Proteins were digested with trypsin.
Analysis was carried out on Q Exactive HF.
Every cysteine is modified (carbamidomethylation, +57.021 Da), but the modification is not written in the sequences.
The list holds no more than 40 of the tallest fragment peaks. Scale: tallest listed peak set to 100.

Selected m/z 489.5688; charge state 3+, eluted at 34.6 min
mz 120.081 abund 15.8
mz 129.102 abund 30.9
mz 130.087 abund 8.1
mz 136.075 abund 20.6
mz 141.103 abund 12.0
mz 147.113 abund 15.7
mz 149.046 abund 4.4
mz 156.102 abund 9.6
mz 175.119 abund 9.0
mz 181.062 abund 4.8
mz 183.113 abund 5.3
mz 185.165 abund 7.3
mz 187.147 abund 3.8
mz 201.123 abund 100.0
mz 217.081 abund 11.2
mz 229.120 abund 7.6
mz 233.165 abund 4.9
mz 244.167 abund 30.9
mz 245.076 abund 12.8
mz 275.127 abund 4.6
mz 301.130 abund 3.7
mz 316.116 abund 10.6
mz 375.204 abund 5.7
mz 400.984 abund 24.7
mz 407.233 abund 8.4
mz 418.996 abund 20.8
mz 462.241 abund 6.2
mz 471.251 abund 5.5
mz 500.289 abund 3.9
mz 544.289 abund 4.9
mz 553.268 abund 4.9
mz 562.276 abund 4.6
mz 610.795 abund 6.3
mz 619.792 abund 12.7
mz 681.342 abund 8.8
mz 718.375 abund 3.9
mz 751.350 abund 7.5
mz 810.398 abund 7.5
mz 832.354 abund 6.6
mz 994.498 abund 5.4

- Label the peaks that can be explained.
  y1 +K at 147.113, y2 +P at 244.167, y3 +Y at 407.233, y4 +H at 544.289, y5 +H at 681.342, y6 +E at 810.398, y7(2+) +L at 462.241, y8 +A at 994.498, y9(2+) +E at 562.276, y10(2+) +D at 619.792, b2 +DI at 229.120, y1-18 at 129.102, y1-17 at 130.087, y9-18(2+) at 553.268, y10-18(2+) at 610.795, a2 at 201.123, int(DE-28) at 217.081, int(DE) at 245.076, int(HH) at 275.127, int(HY) at 301.130, int(DEA) at 316.116, Imm-Y at 136.075

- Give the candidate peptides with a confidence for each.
  DIDEALEHHYPK [99%]

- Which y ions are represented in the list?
  y1, y2, y3, y4, y5, y6, y7, y8, y9 and y10.

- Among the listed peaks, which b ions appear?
  b2.

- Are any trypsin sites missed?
  Missed sites: 0.

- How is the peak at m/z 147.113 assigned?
  m/z 147.113: y1, the last residue (K), charge 1+.